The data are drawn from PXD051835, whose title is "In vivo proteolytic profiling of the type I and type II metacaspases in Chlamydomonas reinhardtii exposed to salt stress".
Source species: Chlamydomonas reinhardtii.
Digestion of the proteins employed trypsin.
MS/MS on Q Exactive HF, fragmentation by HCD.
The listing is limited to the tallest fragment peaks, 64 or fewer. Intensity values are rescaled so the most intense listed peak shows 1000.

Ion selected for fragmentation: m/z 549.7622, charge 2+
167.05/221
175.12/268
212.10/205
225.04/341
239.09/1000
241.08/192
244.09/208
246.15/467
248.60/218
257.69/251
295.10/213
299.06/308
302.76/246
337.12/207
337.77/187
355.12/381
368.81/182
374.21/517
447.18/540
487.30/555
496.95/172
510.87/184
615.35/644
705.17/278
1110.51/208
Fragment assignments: 175.12 is y1+; 246.15 is y2+; 374.21 is y3+; 487.30 is y4+; 615.35 is y5+; 241.08 is b2+; 355.12 is b3+; 337.12 is b3-H2O+
Proposed sequence: [-17.0265]-QENEQLQAR, 99%
PTMs: cyclisation to pyroglutamate on the N-terminus | Elemental formula: C44H71N15O18 | Precursor error: -0.3 ppm | Backbone bonds with an ion: 7 of 8 | Protein match: Uncharacterized protein (CHLRE_06g275950v5, A0A2K3DNN1) | Location: 682-690 | Protein's organism: Chlamydomonas reinhardtii | Order not fixed by the main ion series: Q1-E2